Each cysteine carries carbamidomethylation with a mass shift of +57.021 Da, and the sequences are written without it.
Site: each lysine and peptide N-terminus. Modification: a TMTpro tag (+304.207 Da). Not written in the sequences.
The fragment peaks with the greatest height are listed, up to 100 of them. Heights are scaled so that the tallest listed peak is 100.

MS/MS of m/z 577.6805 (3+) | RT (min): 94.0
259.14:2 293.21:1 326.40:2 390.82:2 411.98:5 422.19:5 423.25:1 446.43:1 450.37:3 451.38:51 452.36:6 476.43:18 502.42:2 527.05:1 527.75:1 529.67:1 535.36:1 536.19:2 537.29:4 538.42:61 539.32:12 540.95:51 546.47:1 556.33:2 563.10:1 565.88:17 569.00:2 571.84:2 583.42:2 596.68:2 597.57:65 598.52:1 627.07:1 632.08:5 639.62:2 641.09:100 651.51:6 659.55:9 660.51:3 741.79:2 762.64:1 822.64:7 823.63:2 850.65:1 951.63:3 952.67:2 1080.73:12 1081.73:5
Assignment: LQIYEEISK
How sure: firm, 99%
PTMs: only the fixed ones; Monoisotopic mass: 1730.0111 Da; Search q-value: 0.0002; Source protein: N-alpha-acetyltransferase 16, NatA auxiliary subunit (NAA16, Q6N069); Protein positions: 277-285; Neutral mass: 1730.020 Da; Order not shown by the fragments: L1-I3
Assigned peaks:
* 641.09 = b8++
* 597.57 = b7++
* 538.42 = y2
* 540.95 = b6++
* 451.38 = y1
* 476.43 = b5++
* 539.32 = y2 isotope
* 1080.73 = b6
* 659.55 = b3
* 822.64 = b4
* 651.51 = y3
* 452.36 = y1 isotope
* 411.98 = b4++
* 632.08 = b8-H2O++
* 1081.73 = b6 isotope
* 660.51 = b3 isotope
* 951.63 = b5
* 326.40 = y3++
* 823.63 = b4 isotope
* 952.67 = b5 isotope

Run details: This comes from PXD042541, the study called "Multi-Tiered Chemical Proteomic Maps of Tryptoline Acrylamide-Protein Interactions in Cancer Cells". Source species: Homo sapiens. Digest: trypsin. Fragmentation used: CID. MS2 resolution: low (0.5 m/z tolerance).